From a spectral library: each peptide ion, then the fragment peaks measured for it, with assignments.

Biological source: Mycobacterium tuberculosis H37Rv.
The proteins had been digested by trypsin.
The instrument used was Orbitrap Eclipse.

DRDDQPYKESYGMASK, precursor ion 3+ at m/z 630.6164
(129.102 100) (y1-18)
(872.380 77) (y8)
(181.662 73)
(502.189 72) (b4)
(890.367 66) (b7)
(1000.477 57) (y9)
(330.192 56)
(743.340 48) (y7)
(234.145 46) (y2)
(862.373 36) (a7)
(147.113 34) (y1)
(612.378 30)
(201.122 29)
(624.952 27) (p-18(3+) isotope)
(233.128 27)
(592.273 27) (y15(3+))
(820.355 25)
(305.182 23) (y3)
(686.325 21) (y12-17(2+))
(624.615 21) (p-18(3+))
(500.744 20) (y9(2+))
(519.220 20)
(985.467 20)
(130.086 19) (y1-17)
(493.249 19) (y5)
(1121.798 19)
(490.370 18)
(523.747 18)
(656.311 18) (y6)
(632.254 18)
(560.258 18)
(686.805 17)
(618.302 16)
(258.150 16)
(467.872 15)
(124.156 11)
(119.976 10)
How sure: high, 99%